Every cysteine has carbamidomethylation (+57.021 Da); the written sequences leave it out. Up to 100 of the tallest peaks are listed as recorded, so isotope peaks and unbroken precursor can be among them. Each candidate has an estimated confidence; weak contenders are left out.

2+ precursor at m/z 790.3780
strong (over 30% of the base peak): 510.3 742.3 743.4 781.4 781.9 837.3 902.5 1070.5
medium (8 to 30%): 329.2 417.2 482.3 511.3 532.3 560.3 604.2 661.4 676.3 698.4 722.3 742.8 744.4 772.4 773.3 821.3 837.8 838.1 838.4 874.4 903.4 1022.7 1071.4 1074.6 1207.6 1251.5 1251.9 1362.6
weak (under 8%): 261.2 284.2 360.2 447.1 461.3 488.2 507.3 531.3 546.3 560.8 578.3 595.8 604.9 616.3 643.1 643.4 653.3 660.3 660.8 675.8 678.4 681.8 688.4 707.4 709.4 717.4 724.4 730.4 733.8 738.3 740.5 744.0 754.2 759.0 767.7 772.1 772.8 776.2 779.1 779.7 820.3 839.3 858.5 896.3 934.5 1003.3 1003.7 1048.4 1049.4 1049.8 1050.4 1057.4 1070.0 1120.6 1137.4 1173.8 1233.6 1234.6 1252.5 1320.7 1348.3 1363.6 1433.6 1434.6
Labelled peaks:
y6 743.4
y7 858.5
y9 1070.5
y10 1207.6
y10 2+ 604.2
y12 2+ 698.4
y13 2+ 733.8
b5 510.3
b7 722.3
b8 837.3
b9 934.5
b10 1120.6
b11 1233.6
b12 1362.6
b13 1433.6
y3-H2O 329.2
a5 482.3
precursor-H2O 2+ 781.4
b5 isotope 511.3
y9 isotope 1071.4
b12 isotope 1363.6
First choice: LAGMHPDDPWLEAK (confidence 99%)
PTMs: none; Molecular formula: C71H106N18O21S; Mass error: -5.5 ppm; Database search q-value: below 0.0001; From protein: Glutathione transferase (AB1Y20_017366, A0AB34JK07); Protein's organism: Prymnesium parvum; Observed mass: 1578.741 Da; Order not fixed by the main ion series: G3-M4, P6-D7

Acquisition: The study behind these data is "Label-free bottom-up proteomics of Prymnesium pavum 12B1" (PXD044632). Sampled organism(s): Prymnesium parvum. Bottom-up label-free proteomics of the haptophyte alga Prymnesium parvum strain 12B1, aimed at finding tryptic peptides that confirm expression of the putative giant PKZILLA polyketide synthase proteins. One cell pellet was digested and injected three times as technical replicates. Conditions of this sample: strain: 12B1; material: lyophilized cell pellet; extract: tryptic peptides (urea/SDS lysate). Proteins were proteolysed with trypsin. Measured on Orbitrap Fusion (CID). The fragment scans are low resolution (about ±0.5 m/z).